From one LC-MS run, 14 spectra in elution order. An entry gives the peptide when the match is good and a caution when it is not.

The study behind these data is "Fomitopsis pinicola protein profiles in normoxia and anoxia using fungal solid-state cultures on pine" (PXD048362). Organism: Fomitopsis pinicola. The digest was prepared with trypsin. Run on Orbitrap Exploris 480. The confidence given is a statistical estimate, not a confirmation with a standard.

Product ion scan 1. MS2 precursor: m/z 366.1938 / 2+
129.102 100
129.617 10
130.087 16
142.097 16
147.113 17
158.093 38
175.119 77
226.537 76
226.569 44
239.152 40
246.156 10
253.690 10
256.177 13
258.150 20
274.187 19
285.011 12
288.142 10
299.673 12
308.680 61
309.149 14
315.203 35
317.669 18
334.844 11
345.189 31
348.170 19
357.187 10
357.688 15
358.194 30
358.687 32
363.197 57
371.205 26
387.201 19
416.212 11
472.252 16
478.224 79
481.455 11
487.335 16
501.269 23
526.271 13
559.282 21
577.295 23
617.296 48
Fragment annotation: -
Candidates: no confident match

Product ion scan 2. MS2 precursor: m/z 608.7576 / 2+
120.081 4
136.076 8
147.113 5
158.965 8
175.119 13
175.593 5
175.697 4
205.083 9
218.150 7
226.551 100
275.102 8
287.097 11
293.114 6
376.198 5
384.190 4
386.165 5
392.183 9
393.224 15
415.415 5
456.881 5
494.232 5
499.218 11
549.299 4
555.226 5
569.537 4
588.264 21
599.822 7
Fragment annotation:
- 205.083: y2 +DA
- 588.264: y6
- 287.097: b3 +DGN
- 386.165: b4 +V
Candidates:
1. DGNVDQPGTQDA (very likely, 85%)
Monoisotopic mass: 1215.5004 Da
Residues the ladder does not order: D1-N3, D5-Q6, P7-Q10, D11-A12

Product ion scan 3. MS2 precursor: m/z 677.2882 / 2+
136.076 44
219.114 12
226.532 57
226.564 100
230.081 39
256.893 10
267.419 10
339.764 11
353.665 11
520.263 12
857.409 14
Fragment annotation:
- 857.409: y7
- 136.076: Imm-Y
Candidates:
1. YM[+15.9949]DAYSAM[+15.9949]ELK (toss-up, 60%)

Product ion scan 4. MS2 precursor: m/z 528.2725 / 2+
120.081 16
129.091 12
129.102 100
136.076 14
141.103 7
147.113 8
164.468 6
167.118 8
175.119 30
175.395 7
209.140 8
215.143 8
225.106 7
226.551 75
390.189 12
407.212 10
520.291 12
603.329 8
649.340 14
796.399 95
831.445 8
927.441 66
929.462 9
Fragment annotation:
- 175.119: y1 +R
- 520.291: y4 +IMT
- 796.399: y6 +FE
- 927.441: y7 +M
- 407.212: b3 +KMF
- 649.340: b5 +EI
- 390.189: b3-NH3
- 120.081: Imm-F
Candidates:
1. KMFEIMTR (near certain, 99%)
Monoisotopic mass: 1054.5304 Da
Residues the ladder does not order: M6-T7

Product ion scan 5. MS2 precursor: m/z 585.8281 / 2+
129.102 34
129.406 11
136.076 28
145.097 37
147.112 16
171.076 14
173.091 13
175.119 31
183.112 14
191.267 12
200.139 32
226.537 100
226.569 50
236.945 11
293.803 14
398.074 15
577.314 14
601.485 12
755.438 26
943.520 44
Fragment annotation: -
Candidates: not identified

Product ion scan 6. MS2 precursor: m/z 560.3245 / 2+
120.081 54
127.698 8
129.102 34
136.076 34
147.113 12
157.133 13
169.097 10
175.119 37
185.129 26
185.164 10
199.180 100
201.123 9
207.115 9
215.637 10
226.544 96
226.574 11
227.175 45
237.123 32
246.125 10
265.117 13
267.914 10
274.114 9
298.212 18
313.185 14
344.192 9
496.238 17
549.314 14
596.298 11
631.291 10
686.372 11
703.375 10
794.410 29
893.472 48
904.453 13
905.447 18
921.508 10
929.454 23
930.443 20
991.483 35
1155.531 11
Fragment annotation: -
Candidates: unassigned

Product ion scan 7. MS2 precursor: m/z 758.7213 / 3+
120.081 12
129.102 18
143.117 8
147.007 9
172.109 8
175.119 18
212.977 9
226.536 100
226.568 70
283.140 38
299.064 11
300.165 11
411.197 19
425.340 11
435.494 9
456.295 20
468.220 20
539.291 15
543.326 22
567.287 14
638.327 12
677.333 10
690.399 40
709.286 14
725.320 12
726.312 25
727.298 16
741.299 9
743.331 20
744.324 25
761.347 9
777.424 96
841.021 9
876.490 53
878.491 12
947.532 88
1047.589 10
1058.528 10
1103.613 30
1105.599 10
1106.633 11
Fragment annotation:
- 175.119: y1 +R
- 456.295: y4 +PIA
- 543.326: y5 +S
- 690.399: y6 +F
- 777.424: y7 +S
- 876.490: y8 +V
- 947.532: y9 +A
- 1103.613: y11 +GV
- 761.347: b8
- 743.331: b8-H2O
- 744.324: b8-NH3
- 283.140: internal-PGQ
- 411.197: internal-PGQQ
- 468.220: internal-PGQQG
- 567.287: internal-PGQQGV
- 120.081: Imm-F
Candidates:
1. SGNTNTSVPGQQGVAVSFSPIAR (very likely, 90%)
Monoisotopic mass: 2273.1400 Da
Residues the ladder does not order: S1-V8, P9-Q12, G13-V14, P20-A22

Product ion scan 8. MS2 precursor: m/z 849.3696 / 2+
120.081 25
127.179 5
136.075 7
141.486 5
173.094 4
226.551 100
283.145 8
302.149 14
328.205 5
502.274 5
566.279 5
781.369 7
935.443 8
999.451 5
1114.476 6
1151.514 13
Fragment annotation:
- 566.279: y4
- 781.369: y6 +QS
- 999.451: y8 +SM
- 1114.476: y9 +D
- 173.094: b2 +AT
- 935.443: y8-CH4SO
- 302.149: b3-H2O
- 120.081: Imm-F
- 136.075: Imm-Y
Candidates:
1. ATFYTDSMQSPFM[+15.9949]R (very likely, 90%)
Monoisotopic mass: 1696.7225 Da
Residues the ladder does not order: A1-T2, F3-T5, S7-M8, Q9-S10, P11-R14

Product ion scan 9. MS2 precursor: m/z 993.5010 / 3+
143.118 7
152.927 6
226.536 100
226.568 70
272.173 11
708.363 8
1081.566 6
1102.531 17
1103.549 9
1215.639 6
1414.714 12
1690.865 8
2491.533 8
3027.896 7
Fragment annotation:
- 1414.714: y12
- 1690.865: y14 +LY
- 1081.566: y19^2
- 1102.531: b12
- 143.118: a2
Candidates:
1. AVESSNSAAAITSVLYPNDHTTFGKELR (toss-up, 60%)

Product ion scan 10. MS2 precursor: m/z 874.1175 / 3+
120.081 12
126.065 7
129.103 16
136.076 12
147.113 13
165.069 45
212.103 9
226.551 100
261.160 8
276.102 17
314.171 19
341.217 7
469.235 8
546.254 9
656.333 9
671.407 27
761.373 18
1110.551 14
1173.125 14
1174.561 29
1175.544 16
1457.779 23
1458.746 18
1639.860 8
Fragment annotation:
- 147.113: y1 +K
- 671.407: y6
- 1457.779: y14
- 1173.125: y22^2
- 276.102: b2 +M[+15.9949]Q
- 129.103: y1-H2O
- 212.103: b2-CH4SO
- 546.254: internal-PGYEV
- 136.076: Imm-Y
Candidates:
1. M[+15.9949]QPGYEVLTKPGSLVSMDPTVQVK (toss-up, 60%)

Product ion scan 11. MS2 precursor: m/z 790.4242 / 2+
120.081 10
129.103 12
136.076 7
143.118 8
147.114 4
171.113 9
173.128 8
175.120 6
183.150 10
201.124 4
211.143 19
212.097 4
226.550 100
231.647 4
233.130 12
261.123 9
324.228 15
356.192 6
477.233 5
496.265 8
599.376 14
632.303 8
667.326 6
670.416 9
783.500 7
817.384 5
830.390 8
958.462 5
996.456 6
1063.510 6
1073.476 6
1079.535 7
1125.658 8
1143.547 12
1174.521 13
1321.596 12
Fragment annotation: -
Candidates: no peptide assigned
Some peaks fit a peptide that may have been co-isolated: AVANVNDIIAPELIK (2+), giving y1 147.114, b2 171.113, b4 356.192, y5 599.376, y6 670.416, y7 783.500, y10 1125.658

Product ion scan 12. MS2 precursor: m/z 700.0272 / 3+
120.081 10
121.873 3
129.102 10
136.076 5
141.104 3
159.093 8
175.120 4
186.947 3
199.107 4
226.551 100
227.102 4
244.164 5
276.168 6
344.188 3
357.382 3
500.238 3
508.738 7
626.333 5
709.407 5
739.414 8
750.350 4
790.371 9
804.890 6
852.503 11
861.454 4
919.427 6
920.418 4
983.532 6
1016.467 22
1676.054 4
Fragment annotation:
- 175.120: y1 +R
- 790.371: y7
- 1016.467: y9 +PE
- 508.738: y9^2
- 626.333: b5
- 739.414: b6 +I
- 852.503: b7 +I
- 983.532: b8 +M
- 120.081: Imm-F
Candidates:
1. LLHFDIIMVPEEESQAAR (very likely, 90%)
Monoisotopic mass: 2097.0565 Da
Residues the ladder does not order: L1-D5, P10-E11, E12-A17

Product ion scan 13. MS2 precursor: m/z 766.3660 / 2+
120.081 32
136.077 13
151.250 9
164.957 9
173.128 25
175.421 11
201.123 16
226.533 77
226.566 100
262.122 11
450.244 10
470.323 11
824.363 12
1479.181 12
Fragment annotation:
- 824.363: y7
- 201.123: b2 +SL
- 173.128: a2
- 120.081: Imm-F
Candidates:
1. SLFGGFVAWEM[+15.9949]GSK (toss-up, 60%)

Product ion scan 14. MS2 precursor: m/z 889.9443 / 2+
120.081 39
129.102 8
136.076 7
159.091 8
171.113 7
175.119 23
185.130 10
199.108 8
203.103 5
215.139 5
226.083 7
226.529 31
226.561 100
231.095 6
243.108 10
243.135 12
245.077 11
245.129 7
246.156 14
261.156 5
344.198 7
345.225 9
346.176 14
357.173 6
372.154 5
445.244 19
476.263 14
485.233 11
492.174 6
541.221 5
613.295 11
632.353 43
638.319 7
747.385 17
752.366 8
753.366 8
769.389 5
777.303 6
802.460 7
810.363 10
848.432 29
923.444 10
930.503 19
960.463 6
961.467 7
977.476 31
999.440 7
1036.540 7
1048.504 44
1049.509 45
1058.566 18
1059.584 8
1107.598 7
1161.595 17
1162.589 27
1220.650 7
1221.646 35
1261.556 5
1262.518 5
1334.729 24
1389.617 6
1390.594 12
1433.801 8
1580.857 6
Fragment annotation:
- 261.156: y2 +NK
- 638.319: y5 +YVD
- 810.363: y7 +GD
- 923.444: y8 +L
- 1036.540: y9 +L
- 1220.650: y11 +LA
- 231.095: b2 +TE
- 129.102: y1-H2O
- 541.221: b6-H2O
- 203.103: a2
- 136.076: Imm-Y
Candidates:
1. TEADAALALLGDYVDNK (very likely, 90%)
Monoisotopic mass: 1777.8734 Da
Residues the ladder does not order: T1-E2, A3-A6, L7-A8, G11-D12, Y13-D15, N16-K17
Probable second peptide in the scan: IENQQGVDNFDEILAETDGVMVAR (3+), giving y1 175.119, b2 243.135, y2 246.156, y3 345.225, y4 476.263, b4 485.233, b5 613.295, y6 632.353, y7 747.385, b7 769.389, y8 848.432, y9 977.476, y10 1048.504, y11 1161.595